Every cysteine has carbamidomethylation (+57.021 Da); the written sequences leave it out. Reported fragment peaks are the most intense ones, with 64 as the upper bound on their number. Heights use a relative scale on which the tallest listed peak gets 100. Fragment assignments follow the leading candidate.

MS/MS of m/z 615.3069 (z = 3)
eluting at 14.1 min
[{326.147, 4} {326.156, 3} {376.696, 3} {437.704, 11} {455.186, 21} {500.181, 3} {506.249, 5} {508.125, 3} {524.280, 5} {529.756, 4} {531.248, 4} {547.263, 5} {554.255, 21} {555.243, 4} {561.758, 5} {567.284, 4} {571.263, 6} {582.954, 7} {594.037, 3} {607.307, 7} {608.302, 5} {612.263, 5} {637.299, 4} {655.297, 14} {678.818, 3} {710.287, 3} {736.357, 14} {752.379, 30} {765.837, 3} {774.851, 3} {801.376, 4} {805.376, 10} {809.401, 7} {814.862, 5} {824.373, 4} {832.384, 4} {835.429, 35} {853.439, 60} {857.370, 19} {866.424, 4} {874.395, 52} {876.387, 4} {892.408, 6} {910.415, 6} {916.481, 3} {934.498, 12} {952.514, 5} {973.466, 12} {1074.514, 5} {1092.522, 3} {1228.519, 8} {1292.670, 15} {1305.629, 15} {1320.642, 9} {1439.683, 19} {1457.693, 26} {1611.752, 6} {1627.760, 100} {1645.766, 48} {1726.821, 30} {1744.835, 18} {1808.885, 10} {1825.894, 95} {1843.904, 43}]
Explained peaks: y5 = 607.307, y7 = 805.376, y8 = 892.408, y10 = 1092.522, y12 = 1320.642, y13 = 1457.693, y15 = 1645.766, y16 = 1744.835, b5 = 524.280, b7 = 752.379, b7^2+ = 376.696, b8 = 853.439, b9 = 952.514, y8-H2O = 874.395, y8-H2O^2+ = 437.704, y9-H2O = 973.466, y10-H2O = 1074.514, y13-H2O = 1439.683, y15-H2O = 1627.760, y15-NH3^2+ = 814.862, y16-H2O = 1726.821, b8-H2O = 835.429, b9-H2O = 934.498, prec = 1843.904, int(STH) = 326.147, int(STHE) = 455.186
Best candidate: VVSTHEVTVST(-18.01)DTMLDK
Match probability: 0.45
Not ruled out: VVSTHEVTVSTD(-18.01)TMLDK (prob. 0.25); VVSTHEVTVS(-18.01)TDTMLDK (prob. 0.10)
These differ only in where the modification sits.
Protein match: DJ-1 family protein (Amuc_0946, B2UQP3); Location: 41-57

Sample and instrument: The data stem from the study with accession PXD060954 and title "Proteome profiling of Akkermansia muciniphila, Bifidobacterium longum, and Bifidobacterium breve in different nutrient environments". The material is from Akkermansia muciniphila ATCC BAA-835. Recorded for this sample: strain: ATCC BAA-835; treatment: monoculture; medium: BHI base medium; material: cell pellet; time: 24 h. The peptides come from proteins digested with trypsin. MS/MS acquired on timsTOF Pro.